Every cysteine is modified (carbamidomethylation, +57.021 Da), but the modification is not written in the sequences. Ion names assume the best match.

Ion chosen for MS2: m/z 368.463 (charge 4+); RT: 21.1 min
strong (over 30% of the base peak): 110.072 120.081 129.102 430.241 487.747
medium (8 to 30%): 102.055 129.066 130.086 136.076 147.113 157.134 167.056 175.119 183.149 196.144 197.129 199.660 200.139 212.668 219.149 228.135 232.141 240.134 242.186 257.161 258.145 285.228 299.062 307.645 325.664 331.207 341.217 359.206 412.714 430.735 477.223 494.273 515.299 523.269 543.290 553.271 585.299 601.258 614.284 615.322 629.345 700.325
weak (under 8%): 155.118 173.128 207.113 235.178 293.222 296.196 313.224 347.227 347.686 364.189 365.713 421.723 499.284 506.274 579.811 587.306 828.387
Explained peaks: 102.055 = immonium E; 129.102 = y1-H2O; 130.086 = y1-NH3; 147.113 = y1; 242.186 = b2; 257.161 = y2-H2O; 258.145 = y2-NH3; 285.228 = a3; 296.196 = b3-NH3; 313.224 = b3; 365.713 = y6++; 421.723 = y7-NH3++; 430.241 = y7++; 487.747 = y8++; 523.269 = y9++; 579.811 = y10++; 615.322 = y11++
Top hit: IKALADEREAVQK (confident)
PTMs: none
Formula: C63H111N19O21
Backbone bonds with an ion: 7 of 12
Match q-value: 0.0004
Precursor neutral mass: 1469.823 Da

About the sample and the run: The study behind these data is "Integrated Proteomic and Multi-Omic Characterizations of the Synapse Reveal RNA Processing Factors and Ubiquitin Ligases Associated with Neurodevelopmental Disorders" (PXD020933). Species in the dataset: Homo sapiens and Mus musculus. Sample details: strain: hiPSC-derived induced neurons; material: induced neurons; time: 3 weeks; extract: postsynaptic density fraction. The digesting enzyme was trypsin. Setup: Q Exactive, HCD.